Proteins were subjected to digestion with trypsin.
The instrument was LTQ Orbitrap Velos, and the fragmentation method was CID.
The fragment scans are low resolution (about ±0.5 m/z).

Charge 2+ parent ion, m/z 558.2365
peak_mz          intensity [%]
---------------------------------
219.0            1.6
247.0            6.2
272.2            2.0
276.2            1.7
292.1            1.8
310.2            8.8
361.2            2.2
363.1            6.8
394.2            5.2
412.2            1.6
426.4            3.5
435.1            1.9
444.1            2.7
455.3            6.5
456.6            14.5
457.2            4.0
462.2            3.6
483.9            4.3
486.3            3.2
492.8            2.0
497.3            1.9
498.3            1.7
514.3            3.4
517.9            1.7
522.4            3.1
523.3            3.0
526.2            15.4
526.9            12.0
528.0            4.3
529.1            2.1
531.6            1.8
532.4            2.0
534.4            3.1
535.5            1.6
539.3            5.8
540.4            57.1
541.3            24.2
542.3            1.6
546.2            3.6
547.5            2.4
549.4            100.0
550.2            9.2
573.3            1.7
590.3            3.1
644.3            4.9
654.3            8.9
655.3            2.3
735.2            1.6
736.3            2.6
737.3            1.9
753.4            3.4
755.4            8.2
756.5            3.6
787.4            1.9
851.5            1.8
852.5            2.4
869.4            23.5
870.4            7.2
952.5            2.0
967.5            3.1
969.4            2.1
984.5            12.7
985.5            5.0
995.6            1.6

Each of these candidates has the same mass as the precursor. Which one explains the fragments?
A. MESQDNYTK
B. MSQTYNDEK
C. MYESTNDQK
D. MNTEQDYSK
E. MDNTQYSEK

E, peptide MDNTQYSEK.

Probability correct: 0.99
Fragment assignments: y2 at 276.2 | y3 at 363.1 | y4 at 526.2 | y5 at 654.3 | y6 at 755.4 | y7 at 869.4 | y8 at 984.5 | y8²⁺ at 492.8 | b2 at 247.0 | b3 at 361.2 | b4 at 462.2 | b5 at 590.3 | b6 at 753.4 | b8 at 969.4 | b4-H2O at 444.1 | b6-NH3 at 736.3 | parent-H2O²⁺ at 549.4 | y5 13C at 655.3 | y6 13C at 756.5 | y7 13C at 870.4 | y8 13C at 985.5